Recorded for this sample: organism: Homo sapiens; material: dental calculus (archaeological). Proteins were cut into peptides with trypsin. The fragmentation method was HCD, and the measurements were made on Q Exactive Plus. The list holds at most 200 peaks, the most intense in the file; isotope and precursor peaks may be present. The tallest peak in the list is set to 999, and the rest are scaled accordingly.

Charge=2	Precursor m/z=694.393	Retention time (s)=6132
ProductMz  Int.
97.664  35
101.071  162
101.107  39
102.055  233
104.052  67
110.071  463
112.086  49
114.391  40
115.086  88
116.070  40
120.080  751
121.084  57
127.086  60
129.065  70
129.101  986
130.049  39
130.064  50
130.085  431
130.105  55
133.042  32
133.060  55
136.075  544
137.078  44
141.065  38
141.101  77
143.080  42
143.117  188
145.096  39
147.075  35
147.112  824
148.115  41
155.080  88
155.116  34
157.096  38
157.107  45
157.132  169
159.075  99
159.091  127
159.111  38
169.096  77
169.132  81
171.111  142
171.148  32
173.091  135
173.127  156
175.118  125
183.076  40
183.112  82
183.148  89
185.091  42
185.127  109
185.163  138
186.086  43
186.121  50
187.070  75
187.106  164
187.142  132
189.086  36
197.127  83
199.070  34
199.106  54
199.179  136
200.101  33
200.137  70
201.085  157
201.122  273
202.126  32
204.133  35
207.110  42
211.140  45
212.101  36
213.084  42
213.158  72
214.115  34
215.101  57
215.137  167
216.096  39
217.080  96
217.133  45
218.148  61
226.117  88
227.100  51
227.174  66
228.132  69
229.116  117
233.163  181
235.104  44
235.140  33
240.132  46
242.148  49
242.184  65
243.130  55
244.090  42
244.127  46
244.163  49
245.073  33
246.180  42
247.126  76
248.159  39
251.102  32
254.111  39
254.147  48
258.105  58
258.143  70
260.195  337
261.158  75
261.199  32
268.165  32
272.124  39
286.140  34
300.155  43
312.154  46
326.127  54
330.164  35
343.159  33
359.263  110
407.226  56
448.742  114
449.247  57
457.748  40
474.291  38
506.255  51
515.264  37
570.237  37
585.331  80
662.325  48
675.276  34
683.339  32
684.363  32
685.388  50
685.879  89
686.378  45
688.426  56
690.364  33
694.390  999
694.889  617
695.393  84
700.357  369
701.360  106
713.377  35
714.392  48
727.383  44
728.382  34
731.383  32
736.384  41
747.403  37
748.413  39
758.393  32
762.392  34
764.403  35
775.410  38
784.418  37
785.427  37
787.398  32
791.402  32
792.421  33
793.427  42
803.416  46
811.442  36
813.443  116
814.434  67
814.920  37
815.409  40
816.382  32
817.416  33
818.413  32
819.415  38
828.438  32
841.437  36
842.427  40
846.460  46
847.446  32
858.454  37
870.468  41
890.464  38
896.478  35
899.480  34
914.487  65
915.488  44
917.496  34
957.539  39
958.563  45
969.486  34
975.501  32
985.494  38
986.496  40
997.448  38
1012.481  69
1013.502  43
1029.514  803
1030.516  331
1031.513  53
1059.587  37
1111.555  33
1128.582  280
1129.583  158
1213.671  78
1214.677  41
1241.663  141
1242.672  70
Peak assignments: imm. K at 101.107 | imm. E at 102.055 | imm. R-NH3 at 112.086 | y1-H2O at 129.101 | y1-NH3 at 130.085 | y1 at 147.112 | y1 isotope at 148.115 | y2-H2O at 242.184 | y2 at 260.195 | y2 isotope at 261.199 | SLE-H2O internal at 312.154 | SLE internal at 330.164 | y3 at 359.263 | b7^2 at 407.226 | b8-H2O^2 at 448.742 | b8-H2O^2 isotope at 449.247 | b8^2 at 457.748 | y4 at 474.291 | b9-H2O^2 at 506.255 | b9^2 at 515.264 | b5 at 585.331 | p-H2O^2 at 685.388 | p-NH3^2 at 685.879 | p-NH3^2 isotope at 686.378 | y6 at 688.426 | p^2 at 694.390 | p^2 isotope at 694.889 | p^2 2nd isotope at 695.393 | b6 at 700.357 | b6 isotope at 701.360 | b7 at 813.443 | b8-H2O at 896.478 | b8 at 914.487 | b8 isotope at 915.488 | b9-NH3 at 1012.481 | b9 at 1029.514 | b9 isotope at 1030.516 | b9 2nd isotope at 1031.513 | b10-NH3 at 1111.555 | b10 at 1128.582 | b10 isotope at 1129.583 | a11 at 1213.671 | a11 isotope at 1214.677 | b11 at 1241.663 | b11 isotope at 1242.672
Best hit: RVSLEN(deam)LTDVLK [very high, 99%]
Calculated monoisotopic mass: 1386.7718 Da
Share of listed intensity explained: 44%
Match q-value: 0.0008